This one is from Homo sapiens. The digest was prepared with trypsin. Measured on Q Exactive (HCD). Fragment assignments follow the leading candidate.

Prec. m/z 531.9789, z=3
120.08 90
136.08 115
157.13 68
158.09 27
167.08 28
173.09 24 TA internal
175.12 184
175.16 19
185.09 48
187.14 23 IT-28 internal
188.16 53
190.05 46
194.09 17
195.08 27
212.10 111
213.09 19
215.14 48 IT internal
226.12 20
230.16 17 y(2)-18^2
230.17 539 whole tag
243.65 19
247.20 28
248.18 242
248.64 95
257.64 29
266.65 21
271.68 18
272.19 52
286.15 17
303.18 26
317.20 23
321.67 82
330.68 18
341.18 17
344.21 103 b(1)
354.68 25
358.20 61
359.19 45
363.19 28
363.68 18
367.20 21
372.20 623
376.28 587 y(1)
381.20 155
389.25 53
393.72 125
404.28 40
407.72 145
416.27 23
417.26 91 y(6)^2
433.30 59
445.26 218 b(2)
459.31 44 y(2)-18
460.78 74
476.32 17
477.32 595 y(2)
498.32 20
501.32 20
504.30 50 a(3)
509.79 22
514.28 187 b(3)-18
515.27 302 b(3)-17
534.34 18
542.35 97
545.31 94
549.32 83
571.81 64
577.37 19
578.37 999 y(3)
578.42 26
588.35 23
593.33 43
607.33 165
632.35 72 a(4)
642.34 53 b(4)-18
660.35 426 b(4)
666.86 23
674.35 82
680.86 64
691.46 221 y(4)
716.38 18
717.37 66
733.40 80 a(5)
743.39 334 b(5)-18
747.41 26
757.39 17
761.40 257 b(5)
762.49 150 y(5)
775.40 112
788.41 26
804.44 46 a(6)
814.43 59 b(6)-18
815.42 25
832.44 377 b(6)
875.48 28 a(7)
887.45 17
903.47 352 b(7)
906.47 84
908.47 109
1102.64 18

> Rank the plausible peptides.
[TMT6plex]-NTSQTAAITTK[TMT6plex] (prob. 0.99)